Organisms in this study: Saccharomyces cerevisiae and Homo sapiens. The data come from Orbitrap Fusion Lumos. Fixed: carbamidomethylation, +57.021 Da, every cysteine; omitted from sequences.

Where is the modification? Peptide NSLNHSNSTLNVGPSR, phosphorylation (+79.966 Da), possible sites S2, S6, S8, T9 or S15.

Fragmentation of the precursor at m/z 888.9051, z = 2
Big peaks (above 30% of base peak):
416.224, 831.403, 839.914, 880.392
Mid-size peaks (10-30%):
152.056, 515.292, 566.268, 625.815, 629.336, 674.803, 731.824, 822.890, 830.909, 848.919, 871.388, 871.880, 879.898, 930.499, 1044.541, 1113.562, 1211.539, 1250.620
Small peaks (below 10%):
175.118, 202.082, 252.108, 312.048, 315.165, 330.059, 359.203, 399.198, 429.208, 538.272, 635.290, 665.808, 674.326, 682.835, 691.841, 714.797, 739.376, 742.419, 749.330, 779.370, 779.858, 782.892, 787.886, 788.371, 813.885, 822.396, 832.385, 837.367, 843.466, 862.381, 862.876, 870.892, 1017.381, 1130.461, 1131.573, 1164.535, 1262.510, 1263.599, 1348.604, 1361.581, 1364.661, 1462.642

The modification is placed on S6, which gives NSLNHS(ph)NSTLNVGPSR. Evidence: y9 at 930.499 and y10 at 1044.541. Fits S6. Does not fit S8. Ion evidence (y8 at 843.466, y9 at 930.499 and y10 at 1044.541) fits S6, not T9. y12^2+ at 674.803, y13^2+ at 731.824 and y11 at 1211.539 can be explained by S6 but not by S2.

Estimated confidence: 99%
Marked peaks: precursor-H3PO4^2+ (839.91), precursor-NH3^2+ (880.39), y4 (416.22), y11-H3PO4 (1113.56), precursor-H2O^2+ (879.90), y6 (629.34), y12-H3PO4^2+ (625.82), y12-H3PO4 (1250.62), y10 (1044.54), y11 (1211.54), y9 (930.50), y13^2+ (731.82), y12^2+ (674.80), b5 (566.27), y5 (515.29), y7 (742.42), y8 (843.47), b12 (1361.58), y14^2+ (788.37), y3 (359.20), y13-H3PO4 (1364.66), y13-H3PO4^2+ (682.84), a5 (538.27), b3 (315.17), b2 (202.08), b6-H3PO4 (635.29), b11 (1262.51), y4-NH3 (399.20), y15-H3PO4^2+ (782.89), y1 (175.12), b12-H3PO4 (1263.60), y14-H3PO4^2+ (739.38), b7-H3PO4 (749.33), int(NH) (252.11), y14-NH3^2+ (779.86), y12 (1348.60), b4 (429.21), b10-H2O (1130.46), b11-H3PO4 (1164.54), y13 (1462.64), b9-H2O (1017.38)